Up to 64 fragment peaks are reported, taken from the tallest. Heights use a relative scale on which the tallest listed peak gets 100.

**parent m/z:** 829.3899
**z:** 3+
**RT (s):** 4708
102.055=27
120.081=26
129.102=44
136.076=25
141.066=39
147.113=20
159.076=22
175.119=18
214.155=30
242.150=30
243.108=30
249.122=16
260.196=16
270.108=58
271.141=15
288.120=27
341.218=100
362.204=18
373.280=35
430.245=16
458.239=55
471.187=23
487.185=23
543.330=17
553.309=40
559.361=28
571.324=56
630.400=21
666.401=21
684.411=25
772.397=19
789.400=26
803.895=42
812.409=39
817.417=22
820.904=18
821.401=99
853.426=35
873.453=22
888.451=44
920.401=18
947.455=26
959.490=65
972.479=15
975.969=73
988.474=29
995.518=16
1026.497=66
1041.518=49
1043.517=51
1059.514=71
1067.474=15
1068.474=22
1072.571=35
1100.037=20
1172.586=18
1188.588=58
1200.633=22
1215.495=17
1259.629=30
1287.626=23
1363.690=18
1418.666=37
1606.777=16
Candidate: GTEFTGGMVGDAYQLAANDDVKAR
Certainty: confident
Modifications: none
Precursor mass error: -2.6 ppm
Bonds covered: 14 of 23
Protein match: OmpA family protein (DWX27_06550, A0A3E4I2T6)
Protein positions: 147-170
Measured neutral mass: 2485.148 Da
Order not shown by the fragments: G1-T2, G7-M8, G10-A12, N18-A23
Peak annotations: {"E immonium": 102.055, "F immonium": 120.081, "Y immonium": 136.076, "b2-H2O": 141.066, "b2": 159.076, "y1": 175.119, "b3-H2O": 270.108, "b3": 288.120, "y5-NH3": 571.324, "y15++": 803.895, "y7": 817.417, "y16++": 853.426, "y8": 888.451, "y18++": 947.455, "y9": 959.490, "y19++": 975.969, "y20++": 1026.497, "y10": 1072.571, "y21++": 1100.037, "y11": 1200.633, "y12": 1363.690, "y15": 1606.777}

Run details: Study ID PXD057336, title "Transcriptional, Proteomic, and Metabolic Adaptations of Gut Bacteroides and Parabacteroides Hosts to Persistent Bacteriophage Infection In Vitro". Proteins were cut into peptides with trypsin. Mass spectrometer: Orbitrap Exploris 480. Fragmentation method: HCD.